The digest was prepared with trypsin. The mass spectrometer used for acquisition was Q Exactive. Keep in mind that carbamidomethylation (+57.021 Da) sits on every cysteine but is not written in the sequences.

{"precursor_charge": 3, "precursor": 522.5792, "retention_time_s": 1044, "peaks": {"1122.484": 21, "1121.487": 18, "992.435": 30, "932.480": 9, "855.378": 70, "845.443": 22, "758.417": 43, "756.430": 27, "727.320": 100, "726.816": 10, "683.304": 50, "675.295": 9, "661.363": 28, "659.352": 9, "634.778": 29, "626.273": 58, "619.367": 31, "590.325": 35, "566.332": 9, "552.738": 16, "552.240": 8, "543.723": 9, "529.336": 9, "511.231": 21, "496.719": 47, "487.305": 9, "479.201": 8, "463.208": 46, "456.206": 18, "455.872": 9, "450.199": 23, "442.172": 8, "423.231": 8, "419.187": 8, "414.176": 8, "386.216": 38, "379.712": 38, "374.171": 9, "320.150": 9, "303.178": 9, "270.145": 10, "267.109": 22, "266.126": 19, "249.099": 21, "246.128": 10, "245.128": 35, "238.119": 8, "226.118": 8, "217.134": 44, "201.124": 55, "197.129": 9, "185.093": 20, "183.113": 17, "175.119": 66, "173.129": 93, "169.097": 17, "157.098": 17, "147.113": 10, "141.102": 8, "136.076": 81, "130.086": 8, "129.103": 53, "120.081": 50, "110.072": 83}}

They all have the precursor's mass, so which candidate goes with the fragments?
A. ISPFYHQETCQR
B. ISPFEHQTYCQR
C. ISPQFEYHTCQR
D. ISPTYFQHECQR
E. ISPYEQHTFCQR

Option: B; peptide: ISPFEHQTYCQR.

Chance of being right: 99%
Ion assignments:
727.32 y(5)+
173.13 a(2)+
110.07 imm(H)
136.08 imm(Y)
855.38 y(6)+
175.12 y(1)+
626.27 y(4)+
201.12 b(2)+
120.08 imm(F)
683.30 y(10)++
496.72 y(7)++
463.21 y(3)+
217.13 internal PF-CO
245.13 internal PF
992.44 y(7)+
634.78 y(9)++
267.11 internal EH
249.10 internal EH-H2O
511.23 internal PFEH
1122.48 y(8)+ 13C
185.09 internal SP
266.13 internal HQ
1121.49 y(8)+
183.11 b(2)-H2O+
157.10 internal SP-CO
726.82 y(11)++
303.18 y(2)+
455.87 y(10)+++
374.17 internal PFE
414.18 internal FEH
552.24 y(8)-H2O++
419.19 y(6)-H2O++